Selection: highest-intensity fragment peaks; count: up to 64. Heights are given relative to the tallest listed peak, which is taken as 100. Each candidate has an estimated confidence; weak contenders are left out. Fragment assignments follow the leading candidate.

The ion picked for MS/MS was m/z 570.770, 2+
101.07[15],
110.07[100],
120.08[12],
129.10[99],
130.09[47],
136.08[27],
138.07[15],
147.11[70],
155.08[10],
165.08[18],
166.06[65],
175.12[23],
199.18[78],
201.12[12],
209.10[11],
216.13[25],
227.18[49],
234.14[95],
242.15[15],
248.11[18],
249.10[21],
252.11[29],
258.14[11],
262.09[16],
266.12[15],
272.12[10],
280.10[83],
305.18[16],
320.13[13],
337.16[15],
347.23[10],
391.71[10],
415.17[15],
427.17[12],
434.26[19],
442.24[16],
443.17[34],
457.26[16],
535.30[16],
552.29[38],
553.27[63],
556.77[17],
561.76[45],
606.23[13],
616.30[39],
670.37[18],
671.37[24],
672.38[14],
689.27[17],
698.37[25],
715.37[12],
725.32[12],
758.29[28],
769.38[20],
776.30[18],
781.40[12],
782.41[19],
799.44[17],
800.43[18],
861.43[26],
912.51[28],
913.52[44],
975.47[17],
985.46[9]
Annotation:
110.07,H immonium
129.10,y1-18
130.09,y1-17
136.08,Y immonium
138.07,a1
147.11,y1
166.06,b1
201.12,int. SI
216.13,y2-18
234.14,y2
252.11,a2
262.09,b2-18
280.10,b2
347.23,y3
415.17,a3
434.26,y4
443.17,b3
535.30,y5
561.76,precursor-18^2+
606.23,b4
689.27,b5-18
698.37,y6
776.30,b6-18
861.43,y7
975.47,y8
Matches:
1. (+27.99)-HNYYTSISK	90%
Chemical formula: C51H73N13O17
Calculated mass: 1139.5247 Da
Intensity explained: 53%
Bond coverage: 8 of 8
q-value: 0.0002
Observed mass: 1139.525 Da
Residues the ladder does not order: none

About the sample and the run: The sample derives from Mus musculus. Sample details: genotype: wild type; material: skeletal muscle; extract: integral membrane fraction (carbonate-extracted); time: adult. Protein digestion was performed with trypsin.